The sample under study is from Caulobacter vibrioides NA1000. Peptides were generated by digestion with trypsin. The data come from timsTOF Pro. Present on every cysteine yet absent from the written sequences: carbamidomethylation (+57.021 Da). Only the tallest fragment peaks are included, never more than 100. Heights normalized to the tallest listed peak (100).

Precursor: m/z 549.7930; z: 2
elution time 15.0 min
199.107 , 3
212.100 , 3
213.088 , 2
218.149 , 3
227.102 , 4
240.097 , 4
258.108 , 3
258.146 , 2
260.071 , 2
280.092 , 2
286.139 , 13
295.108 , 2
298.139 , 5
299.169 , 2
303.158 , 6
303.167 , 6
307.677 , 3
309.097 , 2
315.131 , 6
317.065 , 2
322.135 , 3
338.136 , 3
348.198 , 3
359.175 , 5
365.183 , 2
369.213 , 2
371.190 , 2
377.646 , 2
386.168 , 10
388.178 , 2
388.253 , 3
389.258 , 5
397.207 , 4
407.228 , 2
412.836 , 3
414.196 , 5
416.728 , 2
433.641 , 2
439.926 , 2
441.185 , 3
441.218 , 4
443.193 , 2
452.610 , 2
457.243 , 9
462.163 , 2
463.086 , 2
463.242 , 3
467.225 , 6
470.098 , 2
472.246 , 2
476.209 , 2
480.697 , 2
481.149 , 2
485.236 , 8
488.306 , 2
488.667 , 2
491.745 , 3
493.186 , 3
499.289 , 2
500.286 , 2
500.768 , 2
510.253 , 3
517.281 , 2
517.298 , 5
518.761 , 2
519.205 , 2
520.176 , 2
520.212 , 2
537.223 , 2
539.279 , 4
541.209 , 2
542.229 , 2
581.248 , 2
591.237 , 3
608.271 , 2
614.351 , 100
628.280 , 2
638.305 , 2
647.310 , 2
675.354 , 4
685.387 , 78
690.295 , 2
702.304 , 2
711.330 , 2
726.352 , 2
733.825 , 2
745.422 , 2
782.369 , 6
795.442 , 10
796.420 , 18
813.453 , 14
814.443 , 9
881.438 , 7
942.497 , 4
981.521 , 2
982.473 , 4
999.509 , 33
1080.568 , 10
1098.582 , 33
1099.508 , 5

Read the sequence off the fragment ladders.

For precursor m/z 549.7930 and charge 2+: neutral mass 1097.571 Da.

y series | from C-terminus | start H2O + H+ (19.018):
y2 218.149: +199.131 = a gap consistent with A + K
y4 388.253: +170.104 = a gap consistent with A + V, or G + L/I
y5 517.298: +129.045 = E
y6 614.351: +97.053 = P
y7 685.387: +71.036 = A
y8 813.453: +128.066 = Q
y9 942.497: +129.044 = E
y10 999.509: +57.012 = G
Last y ion to MH+: 99.07 = V

Reading the b ions from the N-terminus, with a proton (1.007) as the start:
b 286.139: +285.132 = a gap consistent with E + R, or V + W
b 414.196: +128.057 = Q
b 485.236: +71.040 = A
b 711.330: +226.094 = a gap consistent with E + P
b 782.369: +71.039 = A
b 881.438: +99.069 = V
Step from the last b ion to MH+ less water: 199.13 = a gap consistent with A + K

Partial sequence: VGEQAPEAV[199.131 Da].

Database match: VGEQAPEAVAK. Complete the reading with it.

The gap of 199.131 is AK, calculated 199.132.
The whole peptide comes to 1097.572 Da, against 1097.571 measured.

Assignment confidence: very strong, 99%
Assignments: PE-CO internal = 199.107, y2 = 218.149, PE internal = 227.102, EQ-H2O internal = 240.097, EQ internal = 258.108, a3 = 258.146, b3 = 286.139, APE internal = 298.139, y6-NH3++ = 299.169, y6++ = 307.677, GEQ internal = 315.131, EAVA internal = 371.190, GEQA internal = 386.168, y4 = 388.253, PEAV internal = 397.207, y8++ = 407.228, b4 = 414.196, a5 = 457.243, y9-NH3++ = 463.242, b5-H2O = 467.225, b5 = 485.236, y10-NH3++ = 491.745, y5-H2O = 499.289, y5 = 517.298, y6 = 614.351, y7 = 685.387, b7 = 711.330, b8 = 782.369, y8-H2O = 795.442, y8-NH3 = 796.420, y8 = 813.453, b9 = 881.438, y9 = 942.497, y10-NH3 = 982.473, y10 = 999.509, prec = 1098.582